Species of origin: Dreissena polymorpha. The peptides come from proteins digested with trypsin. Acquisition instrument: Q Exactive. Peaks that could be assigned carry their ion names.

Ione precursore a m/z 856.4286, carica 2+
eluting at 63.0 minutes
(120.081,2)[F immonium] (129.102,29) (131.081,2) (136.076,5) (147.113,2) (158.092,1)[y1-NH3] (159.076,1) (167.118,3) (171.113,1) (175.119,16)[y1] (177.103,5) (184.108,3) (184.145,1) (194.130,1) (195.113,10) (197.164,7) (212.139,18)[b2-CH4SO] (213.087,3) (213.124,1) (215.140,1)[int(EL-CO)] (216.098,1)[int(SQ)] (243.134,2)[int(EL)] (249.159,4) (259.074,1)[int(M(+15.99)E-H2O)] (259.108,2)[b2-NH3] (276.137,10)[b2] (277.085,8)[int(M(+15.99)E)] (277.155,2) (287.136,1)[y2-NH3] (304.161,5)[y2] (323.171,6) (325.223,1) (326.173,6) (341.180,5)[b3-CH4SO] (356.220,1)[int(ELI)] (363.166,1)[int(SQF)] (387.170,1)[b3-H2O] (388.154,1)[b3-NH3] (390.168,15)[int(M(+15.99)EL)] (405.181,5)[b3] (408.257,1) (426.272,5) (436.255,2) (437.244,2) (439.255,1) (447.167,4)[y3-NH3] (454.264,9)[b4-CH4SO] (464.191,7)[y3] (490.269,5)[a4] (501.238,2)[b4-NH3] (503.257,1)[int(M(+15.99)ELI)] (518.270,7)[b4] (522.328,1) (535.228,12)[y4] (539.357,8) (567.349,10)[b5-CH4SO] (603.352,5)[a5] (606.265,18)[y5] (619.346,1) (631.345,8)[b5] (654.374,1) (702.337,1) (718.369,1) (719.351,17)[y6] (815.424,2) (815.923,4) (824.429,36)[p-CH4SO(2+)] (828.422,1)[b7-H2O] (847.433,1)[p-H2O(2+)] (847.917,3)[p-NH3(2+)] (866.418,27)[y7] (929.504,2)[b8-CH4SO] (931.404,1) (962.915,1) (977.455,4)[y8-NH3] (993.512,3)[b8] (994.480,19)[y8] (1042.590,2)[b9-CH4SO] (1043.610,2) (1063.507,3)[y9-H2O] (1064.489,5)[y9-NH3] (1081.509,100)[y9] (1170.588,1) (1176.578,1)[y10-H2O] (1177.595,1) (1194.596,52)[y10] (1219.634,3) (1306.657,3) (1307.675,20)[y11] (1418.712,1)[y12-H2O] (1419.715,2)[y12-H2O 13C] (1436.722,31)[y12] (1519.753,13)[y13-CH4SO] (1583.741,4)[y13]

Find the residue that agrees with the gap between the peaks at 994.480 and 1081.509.
Spacing 87.029 -> serine (S), residue mass 87.032.

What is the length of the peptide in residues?
It has 14 residues.

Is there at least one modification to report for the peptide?
Yes, oxidation on M2 and carbamidomethylation on C12.

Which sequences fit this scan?
KM(+15.99)ELISQFLAAC(+57.02)ER
P(correct): 0.99